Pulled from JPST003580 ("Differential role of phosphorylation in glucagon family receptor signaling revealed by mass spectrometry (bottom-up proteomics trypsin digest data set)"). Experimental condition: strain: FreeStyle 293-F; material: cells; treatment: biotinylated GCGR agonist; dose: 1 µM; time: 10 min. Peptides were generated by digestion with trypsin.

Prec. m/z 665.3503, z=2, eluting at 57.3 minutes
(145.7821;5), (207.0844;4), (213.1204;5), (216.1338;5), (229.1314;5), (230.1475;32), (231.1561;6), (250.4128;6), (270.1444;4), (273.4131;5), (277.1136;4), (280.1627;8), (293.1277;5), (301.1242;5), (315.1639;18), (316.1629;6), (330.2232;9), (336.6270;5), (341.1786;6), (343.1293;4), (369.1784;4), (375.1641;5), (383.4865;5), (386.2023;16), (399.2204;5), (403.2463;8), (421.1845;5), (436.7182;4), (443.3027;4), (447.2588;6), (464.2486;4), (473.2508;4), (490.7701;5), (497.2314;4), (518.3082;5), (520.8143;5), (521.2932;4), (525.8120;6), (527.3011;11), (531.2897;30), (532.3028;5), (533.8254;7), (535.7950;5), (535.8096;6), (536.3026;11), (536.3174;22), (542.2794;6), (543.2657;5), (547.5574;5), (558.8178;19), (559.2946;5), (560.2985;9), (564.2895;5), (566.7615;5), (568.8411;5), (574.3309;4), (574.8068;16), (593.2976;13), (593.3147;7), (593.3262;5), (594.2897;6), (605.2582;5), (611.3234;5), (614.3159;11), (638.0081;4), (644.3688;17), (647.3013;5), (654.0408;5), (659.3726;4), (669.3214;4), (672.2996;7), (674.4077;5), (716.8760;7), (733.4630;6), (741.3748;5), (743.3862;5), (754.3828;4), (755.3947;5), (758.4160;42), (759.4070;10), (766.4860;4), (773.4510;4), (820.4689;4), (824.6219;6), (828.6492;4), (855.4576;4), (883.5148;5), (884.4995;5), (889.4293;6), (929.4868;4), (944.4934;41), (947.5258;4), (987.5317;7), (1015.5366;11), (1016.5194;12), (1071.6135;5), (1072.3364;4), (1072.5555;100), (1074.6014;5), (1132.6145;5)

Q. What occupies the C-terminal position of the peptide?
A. R = arginine.

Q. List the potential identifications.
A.
- [Carbamidomethyl]-SLGAWNLENLR (probable, 90%)

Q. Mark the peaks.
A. 531.2897 is y4+ | 644.3688 is y5+ | 758.4160 is y6+ | 944.4934 is y7+ | 1015.5366 is y8+ | 1072.5555 is y9+ | 593.3262 is y10++ | 315.1639 is b3+ | 386.2023 is b4+ | 741.3748 is y6-NH3+ | 230.1475 is a2+

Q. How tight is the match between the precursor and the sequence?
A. Theoretical m/z 665.3491; mass error +1.8 ppm.

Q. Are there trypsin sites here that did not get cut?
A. Missed sites: 0.

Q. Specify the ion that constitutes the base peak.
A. The signal at m/z 1072.5555 is annotated y9+: the last 9 residues (GAWNLENLR), charge 1+.